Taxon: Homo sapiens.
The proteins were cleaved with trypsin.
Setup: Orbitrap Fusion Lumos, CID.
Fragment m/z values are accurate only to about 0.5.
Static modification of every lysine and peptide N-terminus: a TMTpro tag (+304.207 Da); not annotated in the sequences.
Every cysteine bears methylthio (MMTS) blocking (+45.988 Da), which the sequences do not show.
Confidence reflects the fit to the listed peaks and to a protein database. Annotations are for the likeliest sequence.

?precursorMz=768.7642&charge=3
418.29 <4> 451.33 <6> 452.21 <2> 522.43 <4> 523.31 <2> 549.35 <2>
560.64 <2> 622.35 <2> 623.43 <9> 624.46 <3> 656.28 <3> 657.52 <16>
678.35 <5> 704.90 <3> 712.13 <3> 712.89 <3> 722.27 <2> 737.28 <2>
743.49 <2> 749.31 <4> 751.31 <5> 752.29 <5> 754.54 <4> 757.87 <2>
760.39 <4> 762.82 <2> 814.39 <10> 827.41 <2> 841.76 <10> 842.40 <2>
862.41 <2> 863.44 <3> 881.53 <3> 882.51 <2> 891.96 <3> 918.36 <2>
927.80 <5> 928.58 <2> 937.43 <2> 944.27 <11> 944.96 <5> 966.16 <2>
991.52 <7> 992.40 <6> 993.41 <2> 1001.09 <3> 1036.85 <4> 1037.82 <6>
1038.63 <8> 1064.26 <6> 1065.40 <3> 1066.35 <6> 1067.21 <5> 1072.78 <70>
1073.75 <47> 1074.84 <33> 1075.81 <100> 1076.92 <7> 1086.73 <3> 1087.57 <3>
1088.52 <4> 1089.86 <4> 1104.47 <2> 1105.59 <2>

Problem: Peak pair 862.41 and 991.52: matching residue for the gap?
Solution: gap=129.11; residue=glutamate (E); residue mass=129.04

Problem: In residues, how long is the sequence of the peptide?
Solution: 14 residues long.

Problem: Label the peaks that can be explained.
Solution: y1 +K (451.33), y2 +A (522.43), y3 +T (623.43), y5 +EE (881.53), y8²⁺ +LYR (657.52), y11²⁺ +AIE (814.39), y13²⁺ +ME (944.27), b1 +I (418.29), b2 +M (549.35), b3 +E (678.35), b4 +A (749.31), b5 +I (862.41), b6 +E (991.52), b11²⁺ (841.76), b12²⁺ +T (891.96), y5-H2O (863.44), y1 isotope (452.21), y3 isotope (624.46), y5 isotope (882.51), b6 isotope (992.40)

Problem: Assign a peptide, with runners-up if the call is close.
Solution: IMEAIELYREETAK (99%)

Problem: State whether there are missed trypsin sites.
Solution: 1 left uncut: after R9.